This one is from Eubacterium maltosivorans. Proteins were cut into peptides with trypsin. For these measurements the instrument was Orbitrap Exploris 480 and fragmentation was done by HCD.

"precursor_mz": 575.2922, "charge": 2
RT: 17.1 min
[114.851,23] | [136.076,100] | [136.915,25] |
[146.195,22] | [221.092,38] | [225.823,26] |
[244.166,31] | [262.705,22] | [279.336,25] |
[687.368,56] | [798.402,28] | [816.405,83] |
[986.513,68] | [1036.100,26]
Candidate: YGIEEVTNPK, probability 99%
PTMs: none | Molecular formula: C51H80N12O18 | Calculated mass: 1148.5714 Da | Precursor error: -1.3 ppm | Bond coverage: 5 of 9 | Protein: DUF1667 domain-containing protein (CPZ25_007865, A0A4V1GLW9) | Position in protein: 38-47 | Observed mass: 1148.570 Da | Order taken from the database: E5-N8, P9-K10
Peak annotations:
y2: 244.166
y6: 687.368
y7: 816.405
y9: 986.513
b2: 221.092
y7-H2O: 798.402
Imm-Y: 136.076